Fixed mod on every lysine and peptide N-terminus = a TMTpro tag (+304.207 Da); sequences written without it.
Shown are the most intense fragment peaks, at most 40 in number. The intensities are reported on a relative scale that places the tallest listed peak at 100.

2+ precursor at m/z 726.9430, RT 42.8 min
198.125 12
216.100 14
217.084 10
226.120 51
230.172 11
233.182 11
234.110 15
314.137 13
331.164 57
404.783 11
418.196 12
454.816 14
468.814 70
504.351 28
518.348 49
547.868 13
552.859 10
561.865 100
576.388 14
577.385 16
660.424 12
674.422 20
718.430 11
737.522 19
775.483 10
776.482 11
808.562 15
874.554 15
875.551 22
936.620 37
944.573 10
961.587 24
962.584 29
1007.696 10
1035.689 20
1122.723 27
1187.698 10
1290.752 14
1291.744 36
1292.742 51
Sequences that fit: {"KAQVSPQS": "99%"}
PTMs: only the fixed ones; Formula: C51[13C]14H111N13[15N]4O19; Monoisotopic mass: 1451.8593 Da; Bond coverage: 7 of 7; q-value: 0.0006; Source protein: Serine/arginine repetitive matrix protein 1 (Srrm1, Q52KI8); Position in protein: 939-946; Taxon: Mus musculus; Precursor neutral mass: 1451.871 Da
Annotated peaks:
198.125 internal PQ-CO
216.100 y2-H2O
217.084 y2-NH3
226.120 internal PQ
234.110 y2
314.137 y3-NH3
331.164 y3
418.196 y4
518.348 b4++
552.859 b5-H2O++
561.865 b5++
674.422 b7++
718.430 precursor-NH3++
737.522 b1
808.562 b2
936.620 b3
1007.696 a4
1035.689 b4
1122.723 b5

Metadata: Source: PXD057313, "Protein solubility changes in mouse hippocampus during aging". The sample comes from Mus musculus. Sample details: run type: fraction series; material: hippocampus; fraction: 1. Digested with trypsin. The instrument was Orbitrap Exploris 480, and the fragmentation method was HCD.